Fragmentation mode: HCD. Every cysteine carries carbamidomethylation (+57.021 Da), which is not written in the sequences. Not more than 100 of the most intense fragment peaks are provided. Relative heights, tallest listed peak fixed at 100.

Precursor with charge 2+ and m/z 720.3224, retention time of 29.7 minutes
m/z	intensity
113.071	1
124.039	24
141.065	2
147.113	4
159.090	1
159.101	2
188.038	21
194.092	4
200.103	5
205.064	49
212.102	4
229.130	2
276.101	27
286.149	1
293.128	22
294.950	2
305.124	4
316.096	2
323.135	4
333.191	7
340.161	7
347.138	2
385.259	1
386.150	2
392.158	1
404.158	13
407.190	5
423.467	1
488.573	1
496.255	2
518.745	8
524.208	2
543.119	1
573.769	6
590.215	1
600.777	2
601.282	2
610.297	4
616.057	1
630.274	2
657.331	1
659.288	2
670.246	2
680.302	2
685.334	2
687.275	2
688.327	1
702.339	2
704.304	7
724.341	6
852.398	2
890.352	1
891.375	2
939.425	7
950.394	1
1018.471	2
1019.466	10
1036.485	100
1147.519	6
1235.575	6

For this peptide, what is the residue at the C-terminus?
K (lysine).

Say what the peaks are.
ion	m/z
y1+ +K	147.11
y2+ +W	333.19
y3+ +Y	496.26
y4+ +N	610.30
y5+ +N	724.34
y6+ +Q	852.40
y7+ +S	939.43
y8+ +P	1036.49
y8++	518.75
y10+ +AQ	1235.58
b2+ +GM(+15.99)	205.06
b3+ +A	276.10
b4+ +Q	404.16
y8-H2O+	1018.47
y8-NH3+	1019.47
y9-NH3+	1147.52
y9-H2O++	573.77
b2-CH4SO+	141.07
b3-CH4SO+	212.10
b4-CH4SO+	340.16
b4-H2O+	386.15
int(AQ)	200.10
int(M(+15.99)AQ)	347.14
int(NNY)	392.16
imm(W)	159.09

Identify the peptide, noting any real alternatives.
GM(+15.99)AQPSQNNYWK (0.99)

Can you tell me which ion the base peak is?
What appears at m/z 1036.485 is y8+, namely the last 8 residues (PSQNNYWK), charge 1+.

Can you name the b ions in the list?
b2, b3 and b4.

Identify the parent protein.
Stromal cell-derived factor 2 (SDF2, Q99470), residues 178 to 189.

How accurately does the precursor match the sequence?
+0.2 ppm, based on a calculated m/z of 720.3223.